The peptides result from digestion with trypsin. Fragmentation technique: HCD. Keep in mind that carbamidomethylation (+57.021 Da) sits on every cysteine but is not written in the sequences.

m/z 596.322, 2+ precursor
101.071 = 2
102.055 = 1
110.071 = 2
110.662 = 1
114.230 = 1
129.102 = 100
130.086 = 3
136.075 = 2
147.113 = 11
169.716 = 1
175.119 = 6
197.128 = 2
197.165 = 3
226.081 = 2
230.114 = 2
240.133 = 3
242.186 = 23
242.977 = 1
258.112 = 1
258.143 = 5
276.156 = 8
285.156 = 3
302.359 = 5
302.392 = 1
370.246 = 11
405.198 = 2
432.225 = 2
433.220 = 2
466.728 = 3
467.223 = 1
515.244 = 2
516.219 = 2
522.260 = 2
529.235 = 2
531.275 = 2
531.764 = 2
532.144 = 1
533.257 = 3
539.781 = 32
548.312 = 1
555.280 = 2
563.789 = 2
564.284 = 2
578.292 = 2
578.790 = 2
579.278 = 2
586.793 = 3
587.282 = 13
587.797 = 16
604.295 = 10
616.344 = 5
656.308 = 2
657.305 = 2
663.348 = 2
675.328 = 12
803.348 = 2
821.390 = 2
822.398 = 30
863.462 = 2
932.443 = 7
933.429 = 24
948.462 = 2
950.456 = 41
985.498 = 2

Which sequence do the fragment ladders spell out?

The precursor at m/z 596.322 with charge 2+ has a neutral mass of 1190.629 Da.

The y-ion series, read from the C-terminus, with a start of 19.018 (water plus a proton):
y1 147.113: +128.095 = K
y2 276.156: +129.043 = E
y3 405.198: +129.042 = E
y4 533.257: +128.059 = Q
y5 604.295: +71.038 = A
y6 675.328: +71.033 = A
y7 822.398: +147.070 = F
y8 950.456: +128.058 = Q
End of the y ladder to MH+: 241.18 = a gap that may be K + L/I (this step gives no order)

b ions: N-terminus first, starting mass one proton (1.007):
b2 242.186: +241.179 = a gap that may be K + L/I (this step gives no order)
b3 370.246: +128.060 = Q

Reading, N- to C-terminus: <241.179>QFAAQEEK (unresolved stretches are given as masses).

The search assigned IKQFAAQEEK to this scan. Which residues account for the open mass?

Gap 241.179 -> IK (241.179)
Peptide mass: 1190.630 Da (calculated).

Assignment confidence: 0.99
Ion assignments:
| m/z | ion |
|---|---|
| 101.07 | Q immonium |
| 102.06 | E immonium |
| 129.10 | y1-H2O+ |
| 130.09 | y1-NH3+ |
| 147.11 | y1+ |
| 242.19 | b2+ |
| 258.14 | y2-H2O+ |
| 276.16 | y2+ |
| 370.25 | b3+ |
| 405.20 | y3+ |
| 466.73 | y8-H2O++ |
| 467.22 | y8-NH3++ |
| 515.24 | y4-H2O+ |
| 533.26 | y4+ |
| 539.78 | y9++ |
| 604.30 | y5+ |
| 675.33 | y6+ |
| 822.40 | y7+ |
| 932.44 | y8-H2O+ |
| 933.43 | y8-NH3+ |
| 950.46 | y8+ |